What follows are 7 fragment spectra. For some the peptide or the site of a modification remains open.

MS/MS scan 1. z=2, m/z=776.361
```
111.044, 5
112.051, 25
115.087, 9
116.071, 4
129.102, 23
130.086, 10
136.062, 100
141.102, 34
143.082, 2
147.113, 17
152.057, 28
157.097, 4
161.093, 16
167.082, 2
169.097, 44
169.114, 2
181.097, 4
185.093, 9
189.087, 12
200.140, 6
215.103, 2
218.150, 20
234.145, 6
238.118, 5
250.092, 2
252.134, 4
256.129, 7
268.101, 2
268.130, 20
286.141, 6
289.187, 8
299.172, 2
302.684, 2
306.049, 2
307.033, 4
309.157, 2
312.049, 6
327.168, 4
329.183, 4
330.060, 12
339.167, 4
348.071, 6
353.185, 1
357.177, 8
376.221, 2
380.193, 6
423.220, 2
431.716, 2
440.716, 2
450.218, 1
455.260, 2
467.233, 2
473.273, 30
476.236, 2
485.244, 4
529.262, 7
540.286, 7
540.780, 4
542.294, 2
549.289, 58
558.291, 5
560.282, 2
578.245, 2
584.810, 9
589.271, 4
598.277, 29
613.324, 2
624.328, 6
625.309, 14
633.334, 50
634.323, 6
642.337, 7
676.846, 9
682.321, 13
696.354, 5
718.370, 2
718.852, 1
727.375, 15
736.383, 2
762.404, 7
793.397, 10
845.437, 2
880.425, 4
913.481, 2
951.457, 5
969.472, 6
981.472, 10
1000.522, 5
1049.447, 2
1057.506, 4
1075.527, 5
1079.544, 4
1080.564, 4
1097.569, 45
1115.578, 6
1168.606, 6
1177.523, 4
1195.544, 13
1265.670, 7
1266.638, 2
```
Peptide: TSPAPSSGRAS(ph)PSAAK
Conf.: 90%
Close rivals: TSPAPSS(ph)GRASPSAAK - 5%
The peaks do not settle the modification site.
Precursor neutral mass: 1550.707 Da
Identified fragments (top candidate): 115.087 (internal-AA-CO); 129.102 (y_1-H2O); 130.086 (y_1-NH3); 141.102 (internal-PA-CO); 143.082 (internal-AA); 147.113 (y_1); 157.097 (internal-SP-CO); 161.093 (a_2); 167.082 (internal-SP-H2O); 169.097 (internal-PA); 185.093 (internal-SP); 189.087 (b_2); 200.140 (y_2-H2O); 218.150 (y_2); 238.118 (internal-SPA-H2O); 256.129 (internal-SPA); 268.130 (b_3-H2O); 286.141 (b_3); 289.187 (y_3); 327.168 (internal-PSAA); 329.183 (a_4); 339.167 (b_4-H2O); 353.185 (internal-SPAP); 357.177 (b_4); 376.221 (y_4); 455.260 (y_5-H2O); 473.273 (y_5); 485.244 (internal-PSSGR); 542.294 (y_6-H3PO4); 549.289 (y_12-H3PO4++); 584.810 (y_13-H3PO4++); 589.271 (y_12-H2O++); 598.277 (y_12++); 633.334 (y_14-H3PO4++); 676.846 (y_15-H3PO4++); 682.321 (y_14++); 727.375 (prec-H3PO4++); 913.481 (y_10-H3PO4); 981.472 (b_11-H3PO4); 1000.522 (y_11-H3PO4); 1097.569 (y_12-H3PO4); 1168.606 (y_13-H3PO4); 1195.544 (y_12); 1265.670 (y_14-H3PO4)

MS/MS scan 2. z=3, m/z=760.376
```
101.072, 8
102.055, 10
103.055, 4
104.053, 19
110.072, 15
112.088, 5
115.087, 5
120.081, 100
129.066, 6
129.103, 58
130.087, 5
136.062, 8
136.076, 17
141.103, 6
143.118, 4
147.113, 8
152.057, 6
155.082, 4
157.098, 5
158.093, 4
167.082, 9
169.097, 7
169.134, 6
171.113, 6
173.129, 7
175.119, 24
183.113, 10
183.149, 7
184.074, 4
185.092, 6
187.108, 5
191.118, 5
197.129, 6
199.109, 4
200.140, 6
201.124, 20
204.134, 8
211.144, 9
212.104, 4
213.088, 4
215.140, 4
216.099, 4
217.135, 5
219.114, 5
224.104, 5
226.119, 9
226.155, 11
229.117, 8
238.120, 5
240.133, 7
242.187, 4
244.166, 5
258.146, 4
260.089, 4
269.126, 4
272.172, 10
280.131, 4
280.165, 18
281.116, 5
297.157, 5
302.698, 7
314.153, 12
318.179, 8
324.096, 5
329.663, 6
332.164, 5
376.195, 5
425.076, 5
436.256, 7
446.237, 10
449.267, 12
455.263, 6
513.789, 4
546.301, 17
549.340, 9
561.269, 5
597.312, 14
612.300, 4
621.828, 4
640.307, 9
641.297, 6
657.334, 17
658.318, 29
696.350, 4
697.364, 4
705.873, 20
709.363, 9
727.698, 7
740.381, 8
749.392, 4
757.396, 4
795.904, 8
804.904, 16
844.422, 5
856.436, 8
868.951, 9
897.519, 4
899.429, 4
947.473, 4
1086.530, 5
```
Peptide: LSMLKES(ph)PASEEPTTAVRPR
Conf.: 99%
Precursor neutral mass: 2278.106 Da
Identified fragments: 102.055 (immonium E); 104.053 (immonium M); 112.088 (immonium R-NH3); 158.093 (y_1-NH3); 173.129 (a_2); 175.119 (y_1); 183.113 (b_2-H2O); 201.124 (b_2); 272.172 (y_2); 314.153 (b_3-H2O); 332.164 (b_3); 449.267 (y_8++); 513.789 (y_9++); 621.828 (y_11++); 697.364 (y_13-NH3++); 705.873 (y_13++); 740.381 (y_14-H3PO4++); 804.904 (y_15-H3PO4++); 868.951 (y_16-H3PO4++); 897.519 (y_8)

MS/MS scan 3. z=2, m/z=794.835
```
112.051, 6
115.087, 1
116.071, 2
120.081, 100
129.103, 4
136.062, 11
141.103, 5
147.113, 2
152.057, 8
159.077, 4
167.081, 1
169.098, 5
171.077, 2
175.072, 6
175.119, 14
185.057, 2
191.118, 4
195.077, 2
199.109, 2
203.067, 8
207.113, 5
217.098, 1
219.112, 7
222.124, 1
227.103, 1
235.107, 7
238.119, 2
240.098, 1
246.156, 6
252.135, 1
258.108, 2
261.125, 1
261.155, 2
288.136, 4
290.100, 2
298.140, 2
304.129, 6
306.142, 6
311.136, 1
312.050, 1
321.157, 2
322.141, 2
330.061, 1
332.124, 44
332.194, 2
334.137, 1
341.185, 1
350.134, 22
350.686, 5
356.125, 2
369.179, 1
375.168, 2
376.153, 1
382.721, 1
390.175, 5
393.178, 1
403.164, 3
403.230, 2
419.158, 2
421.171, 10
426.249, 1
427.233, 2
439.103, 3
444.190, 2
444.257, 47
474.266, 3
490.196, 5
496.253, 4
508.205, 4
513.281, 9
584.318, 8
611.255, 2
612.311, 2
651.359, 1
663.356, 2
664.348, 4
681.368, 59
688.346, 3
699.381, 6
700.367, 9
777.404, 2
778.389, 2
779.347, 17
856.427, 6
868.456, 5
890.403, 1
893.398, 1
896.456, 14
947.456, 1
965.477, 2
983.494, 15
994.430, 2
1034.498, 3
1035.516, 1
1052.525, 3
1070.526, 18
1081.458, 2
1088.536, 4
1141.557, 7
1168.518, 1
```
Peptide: DSFASSTNPAS(ph)PTAR
Conf.: 99%
Precursor neutral mass: 1587.655 Da
Identified fragments: 120.081 (immonium F); 141.103 (internal-PA-CO); 159.077 (internal-AS); 169.098 (internal-PA); 175.072 (a_2); 175.119 (y_1); 185.057 (b_2-H2O); 191.118 (internal-FA-CO); 199.109 (internal-PT); 203.067 (b_2); 207.113 (internal-SF-CO); 217.098 (internal-SF-H2O); 219.112 (internal-FA); 235.107 (internal-SF); 246.156 (y_2); 322.141 (a_3); 332.124 (b_3-H2O); 341.185 (y_7-H3PO4++); 350.134 (b_3); 390.175 (y_7++); 393.178 (a_4); 403.164 (b_4-H2O); 421.171 (b_4); 426.249 (y_4-H2O); 427.233 (y_4-NH3); 444.257 (y_4); 490.196 (b_5-H2O); 508.205 (b_5); 513.281 (y_5-H3PO4); 584.318 (y_6-H3PO4); 611.255 (y_5); 681.368 (y_7-H3PO4); 779.347 (y_7); 893.398 (y_8); 896.456 (y_9-H3PO4); 983.494 (y_10-H3PO4); 994.430 (y_9); 1070.526 (y_11-H3PO4); 1081.458 (y_10); 1141.557 (y_12-H3PO4)

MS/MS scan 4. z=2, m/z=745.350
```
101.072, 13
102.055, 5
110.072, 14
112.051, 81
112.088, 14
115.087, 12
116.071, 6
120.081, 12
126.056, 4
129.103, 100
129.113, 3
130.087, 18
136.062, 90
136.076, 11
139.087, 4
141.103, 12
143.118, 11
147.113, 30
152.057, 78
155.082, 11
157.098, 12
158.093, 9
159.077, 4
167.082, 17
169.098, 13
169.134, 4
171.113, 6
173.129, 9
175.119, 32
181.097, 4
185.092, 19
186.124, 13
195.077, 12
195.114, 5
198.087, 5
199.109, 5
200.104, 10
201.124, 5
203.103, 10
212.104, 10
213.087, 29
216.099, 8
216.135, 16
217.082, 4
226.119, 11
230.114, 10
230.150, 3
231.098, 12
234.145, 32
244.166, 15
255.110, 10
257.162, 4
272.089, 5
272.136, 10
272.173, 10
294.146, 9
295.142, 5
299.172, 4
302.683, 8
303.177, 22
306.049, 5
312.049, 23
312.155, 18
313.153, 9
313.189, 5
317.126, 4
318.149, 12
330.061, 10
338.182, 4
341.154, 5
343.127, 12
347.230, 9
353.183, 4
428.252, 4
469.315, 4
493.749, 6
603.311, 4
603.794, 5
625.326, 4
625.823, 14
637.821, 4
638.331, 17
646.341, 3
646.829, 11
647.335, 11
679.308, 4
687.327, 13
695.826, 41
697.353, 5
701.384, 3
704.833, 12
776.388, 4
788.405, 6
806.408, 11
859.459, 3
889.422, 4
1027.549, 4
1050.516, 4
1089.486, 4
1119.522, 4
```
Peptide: ETVAGKS(ph)SMTALSK
Conf.: 65%
Close rivals: ETVAGKSS(ph)MTALSK - 20%
The peaks do not settle the modification site.
Precursor neutral mass: 1488.685 Da
Identified fragments (top candidate): 102.055 (a_1); 129.103 (y_1-H2O); 130.087 (y_1-NH3); 147.113 (y_1); 203.103 (a_2); 213.087 (b_2-H2O); 216.135 (y_2-H2O); 231.098 (b_2); 234.145 (y_2); 312.155 (b_3-H2O); 347.230 (y_3); 806.408 (y_8-H3PO4)

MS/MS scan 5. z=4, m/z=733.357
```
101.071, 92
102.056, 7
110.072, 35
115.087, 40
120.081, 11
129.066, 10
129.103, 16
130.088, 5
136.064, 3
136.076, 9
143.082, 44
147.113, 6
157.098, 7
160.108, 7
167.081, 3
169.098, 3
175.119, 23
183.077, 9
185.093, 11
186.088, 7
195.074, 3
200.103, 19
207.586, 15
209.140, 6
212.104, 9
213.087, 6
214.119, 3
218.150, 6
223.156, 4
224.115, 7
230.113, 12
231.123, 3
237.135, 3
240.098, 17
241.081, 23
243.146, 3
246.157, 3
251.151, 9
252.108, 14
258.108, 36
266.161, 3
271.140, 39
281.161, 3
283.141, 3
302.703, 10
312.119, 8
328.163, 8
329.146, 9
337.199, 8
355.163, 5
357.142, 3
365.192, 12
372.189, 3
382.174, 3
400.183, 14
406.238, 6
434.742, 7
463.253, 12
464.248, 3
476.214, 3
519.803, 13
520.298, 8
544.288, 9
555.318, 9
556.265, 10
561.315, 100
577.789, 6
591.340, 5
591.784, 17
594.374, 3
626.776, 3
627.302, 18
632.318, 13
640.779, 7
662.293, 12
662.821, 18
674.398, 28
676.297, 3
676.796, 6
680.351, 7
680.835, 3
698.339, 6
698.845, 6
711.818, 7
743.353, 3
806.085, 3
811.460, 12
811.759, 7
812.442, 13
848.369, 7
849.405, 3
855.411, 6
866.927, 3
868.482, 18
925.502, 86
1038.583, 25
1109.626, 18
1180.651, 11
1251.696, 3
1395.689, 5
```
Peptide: AAQEPSYQRPGS(ph)AAGGAAAAIGGHLPAFAR
Conf.: 40%
Close rivals: AAQEPS(ph)YQRPGSAAGGAAAAIGGHLPAFAR - 35%; AAQEPSY(ph)QRPGSAAGGAAAAIGGHLPAFAR - 20%
The peaks do not settle the modification site.
Precursor neutral mass: 2929.399 Da
Identified fragments (top candidate): 101.071 (immonium Q); 102.056 (immonium E); 110.072 (immonium H); 115.087 (a_2); 120.081 (immonium F); 129.066 (internal-AG); 136.076 (immonium Y); 143.082 (b_2); 157.098 (internal-PS-CO); 167.081 (internal-PS-H2O); 169.098 (internal-PA); 175.119 (y_1); 185.093 (internal-PS); 186.088 (internal-AGG); 200.103 (internal-AQ); 214.119 (internal-AAA); 223.156 (internal-HL-CO); 230.113 (internal-QE-CO); 240.098 (internal-QE-H2O); 243.146 (a_3); 246.157 (y_2); 251.151 (internal-HL); 252.108 (internal-GGH); 258.108 (internal-QE); 271.140 (b_3); 281.161 (y_5++); 329.146 (internal-AQE); 355.163 (internal-QEP); 365.192 (internal-IGGH); 372.189 (a_4); 382.174 (b_4-H2O); 400.183 (b_4); 406.238 (y_7++); 434.742 (y_8++); 463.253 (y_9++); 476.214 (internal-PSYQ); 519.803 (y_10++); 544.288 (y_5-NH3); 555.318 (y_11++); 556.265 (b_10-NH3++); 561.315 (y_5); 632.318 (internal-PSYQR); 674.398 (y_6); 676.796 (b_12++); 698.845 (b_14-H3PO4++); 811.460 (y_7); 868.482 (y_8); 925.502 (y_9); 1038.583 (y_10); 1109.626 (y_11); 1180.651 (y_12); 1251.696 (y_13)

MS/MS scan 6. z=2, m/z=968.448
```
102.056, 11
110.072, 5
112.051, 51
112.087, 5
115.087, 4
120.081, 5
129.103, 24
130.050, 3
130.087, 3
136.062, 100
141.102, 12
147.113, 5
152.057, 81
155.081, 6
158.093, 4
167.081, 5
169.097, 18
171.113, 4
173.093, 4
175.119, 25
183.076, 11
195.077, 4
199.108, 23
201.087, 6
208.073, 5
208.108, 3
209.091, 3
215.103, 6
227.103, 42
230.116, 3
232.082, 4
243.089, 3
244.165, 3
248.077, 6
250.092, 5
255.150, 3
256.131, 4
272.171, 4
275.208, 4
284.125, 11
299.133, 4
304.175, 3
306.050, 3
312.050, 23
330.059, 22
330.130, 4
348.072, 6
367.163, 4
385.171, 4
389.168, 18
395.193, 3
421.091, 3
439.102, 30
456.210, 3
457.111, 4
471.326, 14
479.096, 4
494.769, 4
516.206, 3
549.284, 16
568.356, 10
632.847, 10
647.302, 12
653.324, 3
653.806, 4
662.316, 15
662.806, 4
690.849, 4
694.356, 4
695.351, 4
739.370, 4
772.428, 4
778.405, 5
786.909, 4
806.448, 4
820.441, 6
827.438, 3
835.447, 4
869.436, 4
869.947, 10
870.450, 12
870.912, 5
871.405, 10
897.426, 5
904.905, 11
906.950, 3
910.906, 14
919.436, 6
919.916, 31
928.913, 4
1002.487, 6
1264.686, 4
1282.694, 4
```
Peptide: EAEPEPASEVASTS(ph)PVKK
Conf.: 70%
Close rivals: EAEPEPASEVAST(ph)SPVKK - 10%; EAEPEPASEVAS(ph)TSPVKK - 10%
The peaks do not settle the modification site.
Precursor neutral mass: 1934.881 Da
Identified fragments (top candidate): 102.056 (a_1); 129.103 (y_1-H2O); 130.087 (y_1-NH3); 147.113 (y_1); 173.093 (a_2); 183.076 (b_2-H2O); 201.087 (b_2); 275.208 (y_2); 330.130 (b_3); 471.326 (y_4); 690.849 (y_13++); 739.370 (y_6); 1282.694 (y_13-H3PO4)

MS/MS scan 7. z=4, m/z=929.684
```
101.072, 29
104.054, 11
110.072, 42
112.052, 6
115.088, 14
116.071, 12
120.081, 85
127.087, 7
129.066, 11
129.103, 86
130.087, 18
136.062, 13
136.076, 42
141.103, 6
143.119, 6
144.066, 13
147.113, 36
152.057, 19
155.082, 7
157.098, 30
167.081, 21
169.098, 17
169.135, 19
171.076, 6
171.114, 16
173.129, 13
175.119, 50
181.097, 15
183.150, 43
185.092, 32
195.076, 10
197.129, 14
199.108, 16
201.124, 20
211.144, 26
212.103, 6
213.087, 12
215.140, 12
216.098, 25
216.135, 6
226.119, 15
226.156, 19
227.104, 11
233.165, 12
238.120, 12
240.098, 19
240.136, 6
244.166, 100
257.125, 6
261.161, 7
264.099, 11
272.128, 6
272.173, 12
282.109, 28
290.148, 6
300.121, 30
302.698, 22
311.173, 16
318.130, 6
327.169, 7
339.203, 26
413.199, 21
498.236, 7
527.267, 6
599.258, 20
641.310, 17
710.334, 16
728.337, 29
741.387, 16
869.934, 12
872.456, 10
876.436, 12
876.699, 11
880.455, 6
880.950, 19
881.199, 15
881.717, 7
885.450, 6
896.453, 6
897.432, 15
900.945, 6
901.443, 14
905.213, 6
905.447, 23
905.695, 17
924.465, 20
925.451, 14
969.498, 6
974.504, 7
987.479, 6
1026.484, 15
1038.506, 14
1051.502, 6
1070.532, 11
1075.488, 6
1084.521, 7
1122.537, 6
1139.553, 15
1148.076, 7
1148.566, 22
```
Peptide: IFEHNSPVNTPSPSAATEEISKNDLES(ph)PERDPK
Conf.: 80%
Close rivals: IFEHNSPVNTPSPSAATEEIS(ph)KNDLESPERDPK - 5%
The peaks do not settle the modification site.
Precursor neutral mass: 3714.707 Da
Identified fragments (top candidate): 110.072 (immonium H); 120.081 (immonium F); 129.103 (y_1-H2O); 130.087 (y_1-NH3); 147.113 (y_1); 226.156 (y_2-H2O); 233.165 (a_2); 244.166 (y_2); 261.161 (b_2); 311.173 (internal-PVN); 327.169 (internal-PSAA); 413.199 (b_7++); 498.236 (internal-PERD); 527.267 (b_4); 641.310 (b_5); 710.334 (b_6-H2O); 728.337 (b_6); 741.387 (y_6); 869.934 (y_15-H3PO4++); 924.465 (b_8); 1038.506 (b_9); 1122.537 (b_10-NH3); 1139.553 (b_10); 1148.076 (y_21-H3PO4++)

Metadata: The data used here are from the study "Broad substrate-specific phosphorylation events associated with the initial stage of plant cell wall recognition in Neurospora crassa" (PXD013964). Material from Neurospora crassa was analysed. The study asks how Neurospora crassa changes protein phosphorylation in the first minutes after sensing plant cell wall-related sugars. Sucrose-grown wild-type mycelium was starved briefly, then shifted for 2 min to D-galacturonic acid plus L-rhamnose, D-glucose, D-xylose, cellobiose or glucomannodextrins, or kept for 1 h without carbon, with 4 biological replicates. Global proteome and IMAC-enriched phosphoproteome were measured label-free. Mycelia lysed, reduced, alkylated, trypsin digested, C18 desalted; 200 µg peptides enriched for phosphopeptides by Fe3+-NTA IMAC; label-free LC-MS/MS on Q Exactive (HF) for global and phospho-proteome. The peptides result from digestion with trypsin.